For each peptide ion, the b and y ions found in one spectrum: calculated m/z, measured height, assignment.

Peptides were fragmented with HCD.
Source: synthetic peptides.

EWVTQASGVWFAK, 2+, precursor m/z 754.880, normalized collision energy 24
mass:147.1128; i:9; ion:y1
mass:218.1499; i:17; ion:y2
mass:316.1292; i:78; ion:b2
mass:365.2183; i:23; ion:y3
mass:415.1976; i:27; ion:b3
mass:497.2613; i:4; ion:y9^2
mass:516.2453; i:9; ion:b4
mass:547.7851; i:16; ion:y10^2
mass:551.2977; i:33; ion:y4
mass:597.3193; i:5; ion:y11^2
mass:644.3038; i:5; ion:b5
mass:650.3661; i:4; ion:y5
mass:690.3589; i:3; ion:y12^2
mass:707.3875; i:26; ion:y6
mass:715.3409; i:9; ion:b6
mass:794.4196; i:58; ion:y7
mass:802.3730; i:3; ion:b7
mass:859.3945; i:2; ion:b8
mass:865.4567; i:82; ion:y8
mass:958.4629; i:5; ion:b9
mass:993.5153; i:36; ion:y9
mass:1094.5629; i:100; ion:y10
mass:1144.5422; i:2; ion:b10
mass:1193.6313; i:40; ion:y11
mass:1291.6106; i:1; ion:b11
mass:1362.6477; i:1; ion:b12

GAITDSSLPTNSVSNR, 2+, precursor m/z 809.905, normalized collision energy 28
mass:175.1190; i:7; ion:y1
mass:242.1499; i:7; ion:b3
mass:343.1976; i:6; ion:b4
mass:376.1939; i:7; ion:y3
mass:562.2944; i:5; ion:y5
mass:632.2886; i:9; ion:b7
mass:745.3727; i:9; ion:b8
mass:777.3849; i:9; ion:y7
mass:874.4377; i:100; ion:y8
mass:987.5218; i:13; ion:y9
mass:1074.5538; i:15; ion:y10
mass:1161.5858; i:13; ion:y11
mass:1276.6128; i:7; ion:y12
mass:1377.6605; i:9; ion:y13

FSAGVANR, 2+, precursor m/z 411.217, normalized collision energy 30
mass:175.1190; i:20; ion:y1
mass:235.1077; i:23; ion:b2
mass:258.6481; i:1; ion:y5^2
mass:289.1619; i:3; ion:y2
mass:360.1990; i:30; ion:y3
mass:363.1663; i:2; ion:b4
mass:459.2674; i:12; ion:y4
mass:516.2889; i:64; ion:y5
mass:587.3260; i:100; ion:y6
mass:674.3580; i:66; ion:y7

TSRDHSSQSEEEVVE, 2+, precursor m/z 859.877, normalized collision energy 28
mass:148.0604; i:2; ion:y1
mass:247.1288; i:8; ion:y2
mass:345.1881; i:1; ion:b3
mass:346.1973; i:1; ion:y3
mass:450.2019; i:1; ion:b8^2
mass:460.2150; i:2; ion:b4
mass:475.2399; i:1; ion:y4
mass:493.7180; i:1; ion:b9^2
mass:558.2393; i:5; ion:b10^2
mass:597.2739; i:4; ion:b5
mass:604.2825; i:1; ion:y5
mass:622.7606; i:15; ion:b11^2
mass:684.3060; i:3; ion:b6
mass:687.2819; i:100; ion:b12^2
mass:687.7864; i:36; ion:y12^2
mass:733.3250; i:1; ion:y6
mass:736.8160; i:85; ion:b13^2
mass:765.8370; i:1; ion:y13^2
mass:771.3380; i:2; ion:b7
mass:786.3502; i:34; ion:b14^2
mass:820.3571; i:1; ion:y7
mass:899.3966; i:4; ion:b8
mass:986.4286; i:1; ion:b9
mass:1115.4712; i:3; ion:b10
mass:1244.5138; i:2; ion:b11
mass:1259.5386; i:1; ion:y11
mass:1373.5564; i:4; ion:b12
mass:1374.5656; i:2; ion:y12
mass:1472.6248; i:3; ion:b13

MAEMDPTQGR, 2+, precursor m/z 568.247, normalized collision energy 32
mass:175.1190; i:3; ion:y1
mass:203.0849; i:29; ion:b2
mass:232.1404; i:5; ion:y2
mass:279.6534; i:7; ion:y5^2
mass:332.1275; i:26; ion:b3
mass:337.1668; i:2; ion:y6^2
mass:360.1990; i:3; ion:y3
mass:402.6871; i:1; ion:y7^2
mass:461.2467; i:4; ion:y4
mass:463.1679; i:1; ion:b4
mass:502.7269; i:1; ion:y9^2
mass:558.2994; i:100; ion:y5
mass:578.1949; i:2; ion:b5
mass:673.3264; i:23; ion:y6
mass:804.3669; i:22; ion:y7
mass:933.4095; i:23; ion:y8
mass:1004.4466; i:13; ion:y9

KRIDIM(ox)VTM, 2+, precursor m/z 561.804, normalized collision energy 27
mass:150.0583; i:24; ion:y1
mass:251.1060; i:64; ion:y2
mass:285.2033; i:2; ion:b2
mass:350.1744; i:5; ion:y3
mass:387.2206; i:32; ion:b6^2
mass:436.7548; i:48; ion:b7^2
mass:487.2786; i:100; ion:b8^2
mass:513.3143; i:10; ion:b4
mass:626.3984; i:12; ion:b5
mass:773.4338; i:28; ion:b6
mass:872.5023; i:44; ion:b7
mass:973.5499; i:12; ion:b8

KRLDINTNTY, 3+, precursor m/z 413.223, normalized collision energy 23
mass:182.0812; i:100; ion:y1
mass:257.1608; i:5; ion:b4^2
mass:283.1288; i:19; ion:y2
mass:313.7029; i:3; ion:b5^2
mass:370.7243; i:8; ion:b6^2
mass:421.2481; i:20; ion:b7^2
mass:478.2696; i:65; ion:b8^2
mass:513.3143; i:4; ion:b4
mass:528.7935; i:66; ion:b9^2
mass:626.3984; i:3; ion:b5
mass:740.4413; i:7; ion:b6
mass:841.4890; i:9; ion:b7
mass:955.5320; i:4; ion:b8

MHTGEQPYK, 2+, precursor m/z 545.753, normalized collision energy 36
mass:147.1128; i:26; ion:y1
mass:269.1067; i:100; ion:b2
mass:310.1761; i:21; ion:y2
mass:370.1544; i:12; ion:b3
mass:407.2289; i:87; ion:y3
mass:480.2327; i:18; ion:y8^2
mass:556.2184; i:10; ion:b5
mass:684.2770; i:24; ion:b6
mass:721.3515; i:21; ion:y6
mass:822.3992; i:37; ion:y7
mass:959.4581; i:8; ion:y8